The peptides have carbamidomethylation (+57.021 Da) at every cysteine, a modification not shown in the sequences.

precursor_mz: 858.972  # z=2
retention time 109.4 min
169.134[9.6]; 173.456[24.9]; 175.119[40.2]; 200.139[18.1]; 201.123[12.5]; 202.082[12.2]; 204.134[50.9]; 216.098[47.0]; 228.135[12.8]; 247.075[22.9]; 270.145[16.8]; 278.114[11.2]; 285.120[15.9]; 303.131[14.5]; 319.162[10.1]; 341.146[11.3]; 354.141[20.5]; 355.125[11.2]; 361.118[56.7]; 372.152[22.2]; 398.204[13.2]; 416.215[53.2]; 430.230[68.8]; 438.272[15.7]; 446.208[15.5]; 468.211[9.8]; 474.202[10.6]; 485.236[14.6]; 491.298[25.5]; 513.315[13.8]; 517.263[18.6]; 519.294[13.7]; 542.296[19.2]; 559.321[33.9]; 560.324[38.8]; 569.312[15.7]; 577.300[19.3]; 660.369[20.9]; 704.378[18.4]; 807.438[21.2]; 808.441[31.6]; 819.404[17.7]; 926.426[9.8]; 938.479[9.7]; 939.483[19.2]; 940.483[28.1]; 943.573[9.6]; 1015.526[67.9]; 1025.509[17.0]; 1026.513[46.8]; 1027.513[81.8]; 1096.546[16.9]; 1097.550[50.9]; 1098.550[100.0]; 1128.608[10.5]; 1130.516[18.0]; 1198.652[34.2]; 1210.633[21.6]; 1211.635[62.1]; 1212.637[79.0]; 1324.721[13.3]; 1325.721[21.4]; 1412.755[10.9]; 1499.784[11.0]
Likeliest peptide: KYNLPIINMLTPDGK
Match probability: 0.90
Other contenders: nothing close
Intensity explained: 14%
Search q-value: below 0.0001
Protein match: Valine--tRNA ligase (valS, Q8RHK3)
Position in protein: 288-302
Precursor neutral mass: 1715.929 Da
Ions assigned: 204.134 [y2] | 319.162 [y3] | 416.215 [y4] | 517.263 [y5] | 1198.652 [y11] | 519.294 [b4] | 398.204 [y4-H2O] | 542.296 [y10-H2O++] | 491.298 [a4]
Further peaks fit a co-eluting peptide: MDNILGFGYEFPEGK, charge 2, m/z 858.90; its peaks: 247.075 [b2] | 361.118 [b3] | 430.230 [y4] | 474.202 [b4] | 577.300 [y5] | 926.426 [y8] | 1130.516 [y10]

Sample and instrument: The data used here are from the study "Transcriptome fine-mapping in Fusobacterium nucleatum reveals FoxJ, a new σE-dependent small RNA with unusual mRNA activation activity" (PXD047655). Derived from Fusobacterium nucleatum subsp. nucleatum ATCC 23726. Sample details: strain: ATCC 23726; material: cells; genome: NZ_CP028109.1. Digestion of the proteins employed trypsin. Spectra were acquired by HCD fragmentation; the instrument was Orbitrap Fusion.